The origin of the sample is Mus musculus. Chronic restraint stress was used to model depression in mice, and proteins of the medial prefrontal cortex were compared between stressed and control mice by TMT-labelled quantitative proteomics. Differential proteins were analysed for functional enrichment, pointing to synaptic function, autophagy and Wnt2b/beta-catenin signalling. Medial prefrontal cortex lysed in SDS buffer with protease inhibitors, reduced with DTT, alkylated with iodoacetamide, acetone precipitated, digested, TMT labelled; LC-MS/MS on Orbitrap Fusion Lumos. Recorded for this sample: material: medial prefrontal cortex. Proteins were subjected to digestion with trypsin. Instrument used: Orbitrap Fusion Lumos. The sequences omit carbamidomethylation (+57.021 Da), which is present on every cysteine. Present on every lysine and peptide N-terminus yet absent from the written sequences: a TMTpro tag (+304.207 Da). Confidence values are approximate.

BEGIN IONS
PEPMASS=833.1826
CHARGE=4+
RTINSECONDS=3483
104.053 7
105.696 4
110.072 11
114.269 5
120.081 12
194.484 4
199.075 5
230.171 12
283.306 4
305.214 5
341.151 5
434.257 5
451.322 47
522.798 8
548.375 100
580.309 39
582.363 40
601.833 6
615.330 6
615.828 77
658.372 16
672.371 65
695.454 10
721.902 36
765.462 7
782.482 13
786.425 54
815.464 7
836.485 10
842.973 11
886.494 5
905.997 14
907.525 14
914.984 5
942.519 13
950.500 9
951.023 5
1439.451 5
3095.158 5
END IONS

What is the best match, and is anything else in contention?
FEALAAHDALVELSGAMNTAACSLMK - 0.90

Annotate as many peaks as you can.
104.053 -> M immonium, 110.072 -> H immonium, 120.081 -> F immonium, 305.214 -> intact tag, 451.322 -> y1, 522.798 -> b7++, 580.309 -> b8++, 582.363 -> y2, 615.828 -> b9++, 672.371 -> b10++, 695.454 -> y3, 721.902 -> b11++, 765.462 -> y4-NH3, 782.482 -> y4, 786.425 -> b12++, 836.485 -> b5, 842.973 -> b13++, 886.494 -> b14++, 905.997 -> b15-H2O++, 907.525 -> b6, 914.984 -> b15++, 942.519 -> y5, 950.500 -> b16++

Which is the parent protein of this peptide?
Fumarate hydratase, mitochondrial (Fh, P97807), residues 309 to 334.

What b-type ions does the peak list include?
b5, b6, b7, b8, b9, b10, b11, b12, b13, b14, b15 and b16.

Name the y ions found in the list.
y1, y2, y3, y4 and y5.

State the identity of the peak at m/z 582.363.
The ion observed at m/z 582.363 is y2. It represents the last 2 residues (MK), charge 1+.